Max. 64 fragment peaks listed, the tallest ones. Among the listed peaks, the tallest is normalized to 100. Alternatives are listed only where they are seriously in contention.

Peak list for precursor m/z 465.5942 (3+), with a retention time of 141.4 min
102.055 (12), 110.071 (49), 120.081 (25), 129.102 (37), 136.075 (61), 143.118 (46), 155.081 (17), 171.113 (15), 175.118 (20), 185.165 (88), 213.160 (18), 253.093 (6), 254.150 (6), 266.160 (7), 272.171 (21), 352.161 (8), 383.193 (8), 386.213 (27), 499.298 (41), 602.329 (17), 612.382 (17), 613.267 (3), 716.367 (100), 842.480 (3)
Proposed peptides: {"AVPGVETELLNPR": "99%"}
PTMs: none
Elemental formula: C61H103N17O20
Calculated monoisotopic mass: 1393.7565 Da
Matched intensity: 33%
Bonds covered: 6 of 12
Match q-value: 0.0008
Species: Pseudomonas putida
Stretches of unproven order: A1-V2, P3-E8
Ions assigned: {"102.055": "immonium E", "143.118": "a2", "171.113": "b2", "175.118": "y1", "254.150": "int. VPG", "272.171": "y2", "383.193": "int. PGVE", "386.213": "y3", "499.298": "y4", "612.382": "y5"}

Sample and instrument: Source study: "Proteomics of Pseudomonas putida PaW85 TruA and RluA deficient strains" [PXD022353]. Sampled organism(s): Pseudomonas putida KT2440. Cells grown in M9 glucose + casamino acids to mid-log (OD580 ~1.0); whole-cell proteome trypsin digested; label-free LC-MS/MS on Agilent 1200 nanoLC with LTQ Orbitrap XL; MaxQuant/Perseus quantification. The sample: strain: PaW85 (KT2440 isogenic); material: whole cells; genotype: rluA deletion; medium: M9 glucose + casamino acids; time: mid-log phase. Protease for the digest: trypsin. Instrument for these spectra: LTQ Orbitrap XL.